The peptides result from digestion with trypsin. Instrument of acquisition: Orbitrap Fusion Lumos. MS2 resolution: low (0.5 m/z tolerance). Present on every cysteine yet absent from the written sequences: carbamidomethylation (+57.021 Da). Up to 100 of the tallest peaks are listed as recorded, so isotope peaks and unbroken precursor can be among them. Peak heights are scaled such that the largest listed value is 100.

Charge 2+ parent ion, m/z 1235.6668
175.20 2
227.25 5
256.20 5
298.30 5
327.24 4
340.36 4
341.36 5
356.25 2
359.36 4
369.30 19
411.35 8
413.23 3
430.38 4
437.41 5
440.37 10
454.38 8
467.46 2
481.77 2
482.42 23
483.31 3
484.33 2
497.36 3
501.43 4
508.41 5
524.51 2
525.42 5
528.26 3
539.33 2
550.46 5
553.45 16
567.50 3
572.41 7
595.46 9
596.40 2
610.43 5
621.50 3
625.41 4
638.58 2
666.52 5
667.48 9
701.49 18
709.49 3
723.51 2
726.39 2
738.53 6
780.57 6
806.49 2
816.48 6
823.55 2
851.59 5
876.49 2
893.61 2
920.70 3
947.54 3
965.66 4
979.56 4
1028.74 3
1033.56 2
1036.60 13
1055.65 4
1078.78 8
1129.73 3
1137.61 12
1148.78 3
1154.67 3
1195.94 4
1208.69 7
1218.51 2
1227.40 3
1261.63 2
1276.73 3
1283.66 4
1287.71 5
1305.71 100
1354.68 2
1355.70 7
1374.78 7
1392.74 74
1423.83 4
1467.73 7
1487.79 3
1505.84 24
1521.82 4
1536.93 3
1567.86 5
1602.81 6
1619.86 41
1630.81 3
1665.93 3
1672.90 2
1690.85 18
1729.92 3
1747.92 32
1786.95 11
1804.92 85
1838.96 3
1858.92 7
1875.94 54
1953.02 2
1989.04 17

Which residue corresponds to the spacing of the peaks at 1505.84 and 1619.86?
The spacing comes out at 114.02. That corresponds to asparagine (N), residue mass 114.04.

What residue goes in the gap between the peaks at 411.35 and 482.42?
The peaks are 71.07 apart, matching alanine (A) with residue mass 71.04.

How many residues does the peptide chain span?
Length: 26 residues.

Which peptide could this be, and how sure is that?
LLIAALAGGANLSPATGYDEAAAALR (prob. 99%)

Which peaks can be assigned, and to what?
ion	m/z
y1	175.20
b2	227.25
b3	340.36
y3-H2O	341.36
y3	359.36
b4	411.35
y4-NH3	413.23
y4	430.38
a5	454.38
b5	482.42
y5	501.43
a6	567.50
y6	572.41
b6	595.46
b6 iso1	596.40
a7	638.58
b7	666.52
y7	701.49
b8	723.51
b9	780.57
y8	816.48
a10	823.55
b10	851.59
b11-H2O	947.54
b11	965.66
y9	979.56
y10	1036.60
b12	1078.78
y11	1137.61
b13-NH3	1148.78
y12	1208.69
y13-H2O	1287.71
y13	1305.71
y14-H2O	1374.78
y14	1392.74
y15-H2O	1487.79
y15	1505.84
y16-NH3	1602.81
y16	1619.86
y17-H2O	1672.90
y17	1690.85
y18-H2O	1729.92
y18	1747.92
y19-H2O	1786.95
y19	1804.92
y20-NH3	1858.92
y20	1875.94
b21-NH3	1953.02
y21	1989.04

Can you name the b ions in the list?
b2, b3, b4, b5, b6, b7, b8, b9, b10, b11 and b12.

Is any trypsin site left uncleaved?
The peptide contains none.

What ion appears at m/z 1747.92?
Ion y18 is the peak at m/z 1747.92: the last 18 residues (GANLSPATGYDEAAAALR), charge 1+.

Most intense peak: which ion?
Assignment for m/z 1305.71: y13, i.e. the last 13 residues (PATGYDEAAAALR), charge 1+.